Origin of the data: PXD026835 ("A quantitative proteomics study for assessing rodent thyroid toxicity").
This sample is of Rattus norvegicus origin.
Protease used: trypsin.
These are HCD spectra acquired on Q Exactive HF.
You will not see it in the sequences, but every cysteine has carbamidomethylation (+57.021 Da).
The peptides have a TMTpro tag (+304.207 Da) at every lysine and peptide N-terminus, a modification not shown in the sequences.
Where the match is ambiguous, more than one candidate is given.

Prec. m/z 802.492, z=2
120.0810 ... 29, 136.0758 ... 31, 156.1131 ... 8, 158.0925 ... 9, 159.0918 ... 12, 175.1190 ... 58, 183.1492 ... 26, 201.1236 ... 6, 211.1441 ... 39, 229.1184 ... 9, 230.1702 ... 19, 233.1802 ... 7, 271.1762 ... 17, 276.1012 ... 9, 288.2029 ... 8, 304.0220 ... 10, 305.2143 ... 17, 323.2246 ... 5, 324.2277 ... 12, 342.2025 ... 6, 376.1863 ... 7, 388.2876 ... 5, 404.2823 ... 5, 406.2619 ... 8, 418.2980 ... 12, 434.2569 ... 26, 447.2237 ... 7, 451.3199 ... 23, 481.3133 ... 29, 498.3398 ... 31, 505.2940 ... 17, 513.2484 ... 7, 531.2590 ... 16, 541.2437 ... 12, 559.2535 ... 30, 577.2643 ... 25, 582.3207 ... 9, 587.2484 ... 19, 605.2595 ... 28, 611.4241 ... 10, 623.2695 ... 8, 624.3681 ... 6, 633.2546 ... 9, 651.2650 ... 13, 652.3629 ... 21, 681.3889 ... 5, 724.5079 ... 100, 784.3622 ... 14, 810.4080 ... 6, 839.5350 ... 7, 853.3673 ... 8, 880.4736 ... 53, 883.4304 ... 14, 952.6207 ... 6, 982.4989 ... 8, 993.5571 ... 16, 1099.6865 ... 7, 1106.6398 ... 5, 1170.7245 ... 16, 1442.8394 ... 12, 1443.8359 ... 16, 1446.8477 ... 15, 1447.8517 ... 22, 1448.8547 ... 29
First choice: EAFLDLLPLIR, 99%
Monoisotopic mass: 1602.9670 Da
Intensity explained: 56%
Bond coverage: 9 of 10
Taxon: Rattus norvegicus
Precursor neutral mass: 1602.969 Da
Identified fragments:
- y1 +R, 175.1190
- y2 +I, 288.2029
- y4 +PL, 498.3398
- y5 +L, 611.4241
- y6 +L, 724.5079
- y7 +D, 839.5350
- y8 +L, 952.6207
- y9 +F, 1099.6865
- y10 +A, 1170.7245
- b1 +E, 434.2569
- b2 +A, 505.2940
- b3 +F, 652.3629
- b5 +LD, 880.4736
- b6 +L, 993.5571
- b7 +L, 1106.6398
- y1-NH3, 158.0925
- y2-NH3, 271.1762
- y4-NH3, 481.3133
- a1, 406.2619
- a3, 624.3681
- int LP-CO, 183.1492
- int LD-CO, 201.1236
- int LP, 211.1441
- int LD, 229.1184
- int LLP, 324.2277
- int LDL, 342.2025
- int FLD, 376.1863
- int AFLD, 447.2237
- immonium F, 120.0810
- whole tag, 305.2143